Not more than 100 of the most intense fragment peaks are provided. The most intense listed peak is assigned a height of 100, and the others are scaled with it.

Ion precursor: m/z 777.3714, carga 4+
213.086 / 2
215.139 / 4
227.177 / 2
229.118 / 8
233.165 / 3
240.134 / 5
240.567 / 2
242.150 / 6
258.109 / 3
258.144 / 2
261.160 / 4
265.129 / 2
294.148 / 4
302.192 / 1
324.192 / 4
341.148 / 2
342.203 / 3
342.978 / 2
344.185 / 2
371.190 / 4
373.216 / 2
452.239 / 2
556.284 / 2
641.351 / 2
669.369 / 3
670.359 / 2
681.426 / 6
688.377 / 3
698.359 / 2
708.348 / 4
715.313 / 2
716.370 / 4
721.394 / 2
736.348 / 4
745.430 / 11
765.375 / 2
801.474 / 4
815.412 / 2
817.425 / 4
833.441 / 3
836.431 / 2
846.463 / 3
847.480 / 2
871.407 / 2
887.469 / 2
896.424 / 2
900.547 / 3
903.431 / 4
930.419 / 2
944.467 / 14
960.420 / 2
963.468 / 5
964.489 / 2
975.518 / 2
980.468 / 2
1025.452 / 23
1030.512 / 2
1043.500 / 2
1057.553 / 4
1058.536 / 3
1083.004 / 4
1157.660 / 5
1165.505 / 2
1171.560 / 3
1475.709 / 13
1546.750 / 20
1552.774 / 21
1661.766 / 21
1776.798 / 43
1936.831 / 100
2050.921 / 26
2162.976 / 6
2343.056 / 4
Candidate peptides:
* EVIMTLEQLLC[+57.0215]DDASQLEDERNEVTR (confidence 90%)
Theoretical neutral mass: 3105.4594 Da; Mass error: -0.9 ppm; Intensity explained: 60%; Cleavages seen: 10 of 25
Peak identities: y7++ (452.24) | y12 (1475.71) | y13 (1546.75) | y14 (1661.77) | y15 (1776.80) | y16 (1936.83) | y17++ (1025.45) | y18 (2162.98) | b2 (229.12) | b3 (342.20) | b8 (944.47) | b9 (1057.55) | y13-NH3++ (765.38) | y16-NH3++ (960.42) | b3-H2O (324.19) | b5-H2O (556.28) | b6-H2O (669.37) | int. TL (215.14) | int. LL (227.18) | int. QL (242.15) | int. EQ (258.11) | int. LEQ (371.19)

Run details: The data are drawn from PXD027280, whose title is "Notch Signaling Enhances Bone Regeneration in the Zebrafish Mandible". The sample analysed here came from Danio rerio. The sample: material: regenerating mandible tissue. Enzyme used for proteolysis: trypsin. The experiment used Q Exactive HF as its mass spectrometer. Charge deconvolution was applied to those fragments whose charge was readable.